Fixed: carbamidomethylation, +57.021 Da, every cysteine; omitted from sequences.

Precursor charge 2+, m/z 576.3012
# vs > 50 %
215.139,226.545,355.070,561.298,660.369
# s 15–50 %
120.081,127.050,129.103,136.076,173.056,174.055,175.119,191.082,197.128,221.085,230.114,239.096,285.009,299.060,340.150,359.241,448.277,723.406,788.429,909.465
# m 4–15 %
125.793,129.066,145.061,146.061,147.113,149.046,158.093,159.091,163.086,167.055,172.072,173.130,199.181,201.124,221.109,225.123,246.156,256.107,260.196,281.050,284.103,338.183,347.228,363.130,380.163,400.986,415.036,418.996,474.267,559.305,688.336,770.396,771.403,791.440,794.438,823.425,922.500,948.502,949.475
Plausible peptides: {"EIDAFQTSLK": "confident"}
Monoisotopic mass: 1150.5870 Da | Precursor error: +0.7 ppm | Bond coverage: 7 of 9 | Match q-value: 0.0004 | Observed mass: 1150.588 Da | Order taken from the database: E1-I2, F5-Q6
Annotated peaks:
a2: 215.139
y8: 909.465
y6: 723.406
b3-H2O: 340.150
y1-H2O: 129.103
imm. F: 120.081
y4: 448.277
b2-H2O: 225.123
y7: 794.438
y3: 347.228
y5-NH3: 559.305
y1: 147.113
y2: 260.196

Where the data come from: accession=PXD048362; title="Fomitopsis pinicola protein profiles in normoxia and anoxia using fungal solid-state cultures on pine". The biological source of the sample is Fomitopsis pinicola. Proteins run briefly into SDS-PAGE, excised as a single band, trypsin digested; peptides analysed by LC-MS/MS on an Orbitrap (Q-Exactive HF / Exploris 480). Cleavage enzyme: trypsin. Analysis was carried out on Orbitrap Exploris 480.